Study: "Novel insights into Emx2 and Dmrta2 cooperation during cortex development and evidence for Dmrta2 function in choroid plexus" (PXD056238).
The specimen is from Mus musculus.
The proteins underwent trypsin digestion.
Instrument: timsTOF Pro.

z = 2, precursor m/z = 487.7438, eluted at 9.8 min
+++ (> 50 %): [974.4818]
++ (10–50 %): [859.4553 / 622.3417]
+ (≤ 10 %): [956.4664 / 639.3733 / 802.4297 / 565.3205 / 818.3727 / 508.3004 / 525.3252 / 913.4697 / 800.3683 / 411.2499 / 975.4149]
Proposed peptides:
  DGYGGPPRR, 0.99
Modified residues: none; Formula: C41H63N15O13; Monoisotopic mass: 973.4730 Da; Cleavages seen: 5 of 8; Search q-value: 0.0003; Protein match: RNA-binding motif protein, X chromosome (Rbmx, Q9WV02); Residues: 188-196; Organism: Mus musculus; Residues the ladder does not order: P6-R8
Labelled peaks:
974.4818: parent
859.4553: y8
622.3417: y6-NH3
639.3733: y6
802.4297: y7
565.3205: y5-NH3
508.3004: y4-NH3
525.3252: y4
800.3683: b8
411.2499: y3-NH3